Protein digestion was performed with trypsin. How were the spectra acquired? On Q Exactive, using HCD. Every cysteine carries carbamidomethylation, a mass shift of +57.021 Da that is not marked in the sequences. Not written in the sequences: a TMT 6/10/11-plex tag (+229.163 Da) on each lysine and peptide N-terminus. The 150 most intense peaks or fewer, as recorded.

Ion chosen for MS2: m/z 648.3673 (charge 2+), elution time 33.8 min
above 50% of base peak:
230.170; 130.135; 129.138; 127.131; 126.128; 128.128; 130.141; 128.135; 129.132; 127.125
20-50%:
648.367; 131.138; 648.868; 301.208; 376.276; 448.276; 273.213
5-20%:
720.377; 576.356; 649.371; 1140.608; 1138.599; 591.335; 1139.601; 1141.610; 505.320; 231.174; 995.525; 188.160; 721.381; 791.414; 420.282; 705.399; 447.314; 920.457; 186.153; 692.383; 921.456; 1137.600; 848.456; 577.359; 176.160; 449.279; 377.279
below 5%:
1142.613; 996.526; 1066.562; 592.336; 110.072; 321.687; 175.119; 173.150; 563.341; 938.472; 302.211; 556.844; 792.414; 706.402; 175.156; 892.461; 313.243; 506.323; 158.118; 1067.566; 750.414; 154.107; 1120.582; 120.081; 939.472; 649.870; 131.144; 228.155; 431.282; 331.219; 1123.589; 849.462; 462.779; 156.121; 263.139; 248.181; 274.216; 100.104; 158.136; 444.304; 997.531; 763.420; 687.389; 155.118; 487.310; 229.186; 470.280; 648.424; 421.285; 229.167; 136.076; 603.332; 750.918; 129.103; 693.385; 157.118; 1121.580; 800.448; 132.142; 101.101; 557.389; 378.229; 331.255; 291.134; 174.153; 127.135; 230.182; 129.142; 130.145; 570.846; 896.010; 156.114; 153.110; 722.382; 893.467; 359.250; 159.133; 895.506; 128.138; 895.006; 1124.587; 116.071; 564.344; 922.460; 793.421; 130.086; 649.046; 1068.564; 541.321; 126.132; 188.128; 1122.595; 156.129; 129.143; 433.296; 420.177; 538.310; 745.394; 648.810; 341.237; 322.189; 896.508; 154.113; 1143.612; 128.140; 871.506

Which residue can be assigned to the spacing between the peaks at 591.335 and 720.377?
The spacing of 129.042 matches glutamate (E), whose residue mass is 129.043.

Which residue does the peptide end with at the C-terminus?
K (lysine).

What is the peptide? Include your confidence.
AFE[+14.0157]EAEK
Assignment confidence: probable

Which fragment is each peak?
120.081 Imm-F, 126.128 reporter, 126.132 reporter, 127.125 reporter, 127.131 reporter, 127.135 reporter, 128.128 reporter, 128.135 reporter, 128.138 reporter, 128.140 reporter, 129.132 reporter, 129.138 reporter, 129.142 reporter, 129.143 reporter, 130.135 reporter, 130.141 reporter, 130.145 reporter, 131.138 reporter, 131.144 reporter, 132.142 reporter iso1, 230.170 intact tag, 231.174 intact tag iso1, 263.139 int FE[+14.0157]-CO, 273.213 a1, 274.216 a1 iso1, 291.134 int FE[+14.0157], 301.208 b1, 302.211 b1 iso1, 359.250 y1-NH3, 376.276 y1, 377.279 y1 iso1, 420.177 int FE[+14.0157]E, 420.282 a2, 421.285 a2 iso1, 448.276 b2, 449.279 b2 iso1, 487.310 y2-H2O, 505.320 y2, 506.323 y2 iso1, 563.341 a3, 564.344 a3 iso1, 576.356 y3, 577.359 y3 iso1, 591.335 b3, 592.336 b3 iso1, 648.367 parent++, 648.868 parent++ iso1, 649.371 parent++ iso2, 649.870 parent++ iso3, 687.389 y4-H2O, 692.383 a4, 693.385 a4 iso1, 705.399 y4, 706.402 y4 iso1, 720.377 b4, 721.381 b4 iso1, 722.382 b4 iso2, 763.420 a5, 791.414 b5, 792.414 b5 iso1, 793.421 b5 iso2, 848.456 y5, 849.462 y5 iso1, 892.461 a6, 893.467 a6 iso1, 920.457 b6, 921.456 b6 iso1, 922.460 b6 iso2, 995.525 y6, 996.526 y6 iso1, 997.531 y6 iso2

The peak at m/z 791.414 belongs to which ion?
For m/z 791.414, the assignment is b5: the first 5 residues (AFEEA), charge 1+.

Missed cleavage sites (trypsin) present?
Missed cleavages: none.

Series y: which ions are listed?
y1, y2, y3, y4, y5 and y6.

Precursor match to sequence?
Compared with the calculated m/z (648.3660), the error amounts to +2.0 ppm.